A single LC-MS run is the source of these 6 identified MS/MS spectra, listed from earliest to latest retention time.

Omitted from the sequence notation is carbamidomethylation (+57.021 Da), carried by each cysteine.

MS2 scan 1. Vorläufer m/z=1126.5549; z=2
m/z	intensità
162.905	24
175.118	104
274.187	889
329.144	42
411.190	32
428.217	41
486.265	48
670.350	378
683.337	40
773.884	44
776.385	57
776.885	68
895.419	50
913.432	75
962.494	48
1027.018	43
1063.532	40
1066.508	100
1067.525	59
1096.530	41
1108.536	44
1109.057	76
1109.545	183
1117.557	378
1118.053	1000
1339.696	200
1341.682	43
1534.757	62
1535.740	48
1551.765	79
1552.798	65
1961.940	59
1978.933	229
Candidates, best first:
1. QAEVSSVPDHLTSCVRPDVR - 90%
Peak assignments:
  175.118 y(1)
  274.187 y(2)
  329.144 b(3)
  411.190 b(4)-NH3
  428.217 b(4)
  486.265 y(4)
  670.350 y(11)^2
  683.337 b(7)-H2O
  776.385 y(13)^2
  776.885 y(13)^2 M+1
  895.419 b(9)-H2O
  913.432 b(9)
  962.494 y(17)^2
  1027.018 y(18)^2
  1117.557 precursor-H2O^2
  1118.053 precursor-NH3^2
  1339.696 y(11)
  1534.757 y(13)-NH3
  1551.765 y(13)
  1961.940 b(18)-NH3
  1978.933 b(18)

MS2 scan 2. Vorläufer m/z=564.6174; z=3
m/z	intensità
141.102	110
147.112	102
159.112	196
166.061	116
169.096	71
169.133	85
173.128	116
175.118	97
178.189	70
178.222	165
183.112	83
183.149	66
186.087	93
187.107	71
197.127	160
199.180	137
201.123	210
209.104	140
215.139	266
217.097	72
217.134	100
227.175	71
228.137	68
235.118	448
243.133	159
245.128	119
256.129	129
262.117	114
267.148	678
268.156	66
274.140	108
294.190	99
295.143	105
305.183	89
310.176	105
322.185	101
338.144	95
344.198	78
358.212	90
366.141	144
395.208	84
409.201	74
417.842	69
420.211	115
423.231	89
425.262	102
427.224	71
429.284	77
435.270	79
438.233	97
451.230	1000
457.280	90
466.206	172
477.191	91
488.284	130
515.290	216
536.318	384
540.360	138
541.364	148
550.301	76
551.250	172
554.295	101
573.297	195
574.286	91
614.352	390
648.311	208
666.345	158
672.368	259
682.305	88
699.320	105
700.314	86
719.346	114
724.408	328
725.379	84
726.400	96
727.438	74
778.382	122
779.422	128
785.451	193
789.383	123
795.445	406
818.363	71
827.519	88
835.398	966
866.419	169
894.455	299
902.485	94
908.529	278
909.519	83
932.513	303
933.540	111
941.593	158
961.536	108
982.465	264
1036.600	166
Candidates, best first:
1. NNKPNMVDLLDQYK - 90%
Peak assignments:
  147.112 y(1)
  310.176 y(2)
  438.233 y(3)
  551.250 b(5)-NH3
  666.345 y(5)
  699.320 b(6)
  779.422 y(6)
  894.455 y(7)
Another precursor seems to contribute: FFGNLMDASK/2 at m/z 565.27, with b(2) 295.143, y(3) 305.183, y(4) 420.211, b(4) 466.206, y(8) 835.398, y(9) 982.465

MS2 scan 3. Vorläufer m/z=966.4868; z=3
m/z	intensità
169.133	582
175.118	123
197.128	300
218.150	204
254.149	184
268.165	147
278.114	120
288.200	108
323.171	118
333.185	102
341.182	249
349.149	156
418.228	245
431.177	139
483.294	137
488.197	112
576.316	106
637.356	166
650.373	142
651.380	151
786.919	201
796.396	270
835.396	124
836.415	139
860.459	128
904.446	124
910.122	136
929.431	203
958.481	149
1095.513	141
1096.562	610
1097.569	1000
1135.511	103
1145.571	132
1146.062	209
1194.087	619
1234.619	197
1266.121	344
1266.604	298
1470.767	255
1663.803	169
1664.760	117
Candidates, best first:
1. GLPVGSPPESIISPHHTSEDSELIAEAK - 90%
Peak assignments:
  218.150 y(2)
  254.149 internal PVG
  268.165 b(3)
  341.182 internal PVGS
  418.228 y(4)
  637.356 internal PPESII
  860.459 y(8)
  958.481 y(9)-NH3
  1145.571 y(21)^2
  1146.062 y(21)^2 M+1
  1194.087 y(22)^2
  1266.121 y(24)^2
  1663.803 y(15)

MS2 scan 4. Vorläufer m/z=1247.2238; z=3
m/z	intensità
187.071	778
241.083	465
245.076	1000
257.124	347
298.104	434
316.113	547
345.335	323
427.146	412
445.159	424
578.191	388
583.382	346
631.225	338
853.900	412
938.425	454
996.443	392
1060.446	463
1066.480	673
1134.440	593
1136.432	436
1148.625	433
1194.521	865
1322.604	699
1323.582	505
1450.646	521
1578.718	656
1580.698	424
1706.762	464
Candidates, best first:
1. AACEQLHQQQQQQQEETAAATLLLQGEEEGEED - 90%
Peak assignments:
  187.071 internal GE
  245.076 y(2)-H2O
  257.124 internal QQ
  298.104 internal GEE-H2O
  316.113 internal GEE
  445.159 internal GEEE
  578.191 y(5)
  853.900 b(14)^2
  938.425 b(8)
  1060.446 b(18)-NH3^2
  1066.480 b(9)
  1134.440 y(10)
  1194.521 b(10)
  1322.604 b(11)
  1450.646 b(12)
  1578.718 b(13)
  1706.762 b(14)

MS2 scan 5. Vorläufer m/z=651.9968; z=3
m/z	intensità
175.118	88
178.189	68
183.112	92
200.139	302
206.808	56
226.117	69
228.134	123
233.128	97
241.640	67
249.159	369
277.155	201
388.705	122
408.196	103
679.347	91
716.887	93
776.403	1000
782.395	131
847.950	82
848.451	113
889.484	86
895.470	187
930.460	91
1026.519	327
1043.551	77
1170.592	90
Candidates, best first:
1. NLEGYVGFANLPNQVYR - 90%
Peak assignments:
  175.118 y(1)
  200.139 a(2)
  228.134 b(2)
  388.705 y(6)^2
  679.347 y(5)
  776.403 y(6)
  889.484 y(7)

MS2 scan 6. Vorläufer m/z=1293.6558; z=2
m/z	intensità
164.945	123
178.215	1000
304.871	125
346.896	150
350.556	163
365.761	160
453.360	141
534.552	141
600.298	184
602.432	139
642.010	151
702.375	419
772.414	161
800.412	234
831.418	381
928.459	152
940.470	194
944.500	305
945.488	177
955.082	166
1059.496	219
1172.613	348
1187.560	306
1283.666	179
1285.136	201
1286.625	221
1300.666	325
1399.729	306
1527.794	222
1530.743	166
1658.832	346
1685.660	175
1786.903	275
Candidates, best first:
1. VNKEESLQMQVQDILEQNEALK - 90%
Peak assignments:
  600.298 b(5)
  702.375 y(6)
  772.414 a(7)
  800.412 b(7)
  831.418 y(7)
  928.459 b(8)
  944.500 y(8)
  1059.496 b(9)
  1172.613 y(10)
  1187.560 b(10)
  1285.136 precursor-NH3^2
  1286.625 b(11)
  1300.666 y(11)
  1399.729 y(12)
  1527.794 y(13)
  1658.832 y(14)
  1786.903 y(15)

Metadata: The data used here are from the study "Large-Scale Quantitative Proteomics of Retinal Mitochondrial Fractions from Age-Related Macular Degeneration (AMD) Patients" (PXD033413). The sample analysed here came from Homo sapiens. Sample conditions: material: retinal pigment epithelium, organelle-enriched fraction; clinical group: no AMD (Minnesota Grading System stage 1). The protein sample was treated with trypsin for digestion. The spectra were recorded on Orbitrap Fusion Lumos.